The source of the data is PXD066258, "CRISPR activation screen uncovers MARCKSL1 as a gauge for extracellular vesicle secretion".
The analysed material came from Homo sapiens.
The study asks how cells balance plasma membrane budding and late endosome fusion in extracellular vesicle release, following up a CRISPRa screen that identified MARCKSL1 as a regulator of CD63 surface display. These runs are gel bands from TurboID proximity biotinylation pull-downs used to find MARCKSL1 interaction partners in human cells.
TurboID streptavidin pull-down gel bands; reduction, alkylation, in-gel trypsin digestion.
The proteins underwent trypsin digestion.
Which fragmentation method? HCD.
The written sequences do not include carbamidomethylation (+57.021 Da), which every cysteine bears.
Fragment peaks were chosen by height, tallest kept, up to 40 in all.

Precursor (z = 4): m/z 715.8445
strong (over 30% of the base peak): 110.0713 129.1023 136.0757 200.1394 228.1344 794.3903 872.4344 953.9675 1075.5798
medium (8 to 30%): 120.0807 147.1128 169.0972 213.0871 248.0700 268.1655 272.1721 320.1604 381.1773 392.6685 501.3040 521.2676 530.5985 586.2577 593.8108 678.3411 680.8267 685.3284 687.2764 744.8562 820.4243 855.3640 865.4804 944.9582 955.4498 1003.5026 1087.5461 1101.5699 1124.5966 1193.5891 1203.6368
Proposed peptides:
#1 VQSCPDPAVYGVVQSGDHIGRTCMVK [strong, 90%]
Molecular formula: C120H194N36O39S3; Theoretical neutral mass: 2859.3466 Da; Precursor error: +0.8 ppm; Intensity explained: 70%; From protein: (E3-independent) E2 ubiquitin-conjugating enzyme (UBE2O, Q9C0C9); Location: 595-620; Organism: Homo sapiens; Observed mass: 2859.349 Da; Residues whose order the peaks leave open: V1-Q2, S3-C4, P5-D6, P7-A8, G11-V13, S15-D17, H18-V25
Labelled peaks: y1 = 147.1128, y9 = 1101.5699, y12++ = 680.8267, y13++ = 744.8562, y16++ = 872.4344, y17++ = 953.9675, y18++ = 1003.5026, y20++ = 1087.5461, y22++ = 1193.5891, b2 = 228.1344, b6 = 687.2764, b8 = 855.3640, y1-H2O = 129.1023, y17-H2O++ = 944.9582, a2 = 200.1394, internal PA = 169.0972, internal PD = 213.0871, internal SC = 248.0700, internal PAV = 268.1655, internal VYG = 320.1604, internal PDPA = 381.1773, immonium H = 110.0713, immonium Y = 136.0757